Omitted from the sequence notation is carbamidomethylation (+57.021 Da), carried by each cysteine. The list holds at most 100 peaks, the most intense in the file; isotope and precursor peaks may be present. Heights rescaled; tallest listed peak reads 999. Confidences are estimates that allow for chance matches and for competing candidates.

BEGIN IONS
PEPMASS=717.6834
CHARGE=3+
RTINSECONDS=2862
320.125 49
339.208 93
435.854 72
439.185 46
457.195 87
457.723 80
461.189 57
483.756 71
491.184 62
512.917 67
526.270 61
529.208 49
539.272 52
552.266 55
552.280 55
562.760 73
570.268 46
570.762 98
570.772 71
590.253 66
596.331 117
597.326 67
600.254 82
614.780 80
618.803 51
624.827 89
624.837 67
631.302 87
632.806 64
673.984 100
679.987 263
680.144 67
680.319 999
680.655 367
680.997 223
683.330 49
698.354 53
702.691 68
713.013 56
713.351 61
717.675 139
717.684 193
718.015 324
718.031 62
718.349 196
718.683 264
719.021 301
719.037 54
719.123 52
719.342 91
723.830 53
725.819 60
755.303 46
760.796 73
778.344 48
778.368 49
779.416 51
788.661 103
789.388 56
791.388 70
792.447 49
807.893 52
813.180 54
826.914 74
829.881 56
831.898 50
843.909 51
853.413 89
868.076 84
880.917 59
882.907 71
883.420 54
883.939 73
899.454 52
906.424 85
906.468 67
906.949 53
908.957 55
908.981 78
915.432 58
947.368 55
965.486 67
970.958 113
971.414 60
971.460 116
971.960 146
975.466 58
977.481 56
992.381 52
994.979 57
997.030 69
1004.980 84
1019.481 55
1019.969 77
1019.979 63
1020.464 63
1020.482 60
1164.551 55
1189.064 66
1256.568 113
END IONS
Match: IPEETILTDSHHVWCWK
Probability correct: 90%
Could also be: none
PTMs: only the fixed ones; Elemental formula: C98H143N25O28S; Theoretical neutral mass: 2150.0255 Da; Error: +1.3 ppm; Backbone bonds with an ion: 6 of 16; Protein: Glucose import ATP-binding protein GlcV (NEF87_000727, A0ABY6HNI6); Residues: 319-335; Taxon: Candidatus Lokiarchaeum; Residues whose order the peaks leave open: E4-T5, I6-H11, V13-K17
Peak identities: 778.37 y5, 915.43 y6, 791.39 y12(2+), 906.42 y14(2+), 970.96 y15(2+), 1019.48 y16(2+), 679.99 y16(3+), 570.27 b5, 618.80 b11(2+), 552.27 b5-H2O, 717.68 parent(3+), 718.02 parent(3+) isotope, 718.35 parent(3+) 2nd isotope, 718.68 parent(3+) 3rd isotope, 971.46 y15(2+) isotope, 971.96 y15(2+) 2nd isotope, 1019.98 y16(2+) isotope, 1020.48 y16(2+) 2nd isotope

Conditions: Biological source: Candidatus Lokiarchaeum ossiferum. The enzyme used for digestion was trypsin. Instrument for these spectra: timsTOF HT.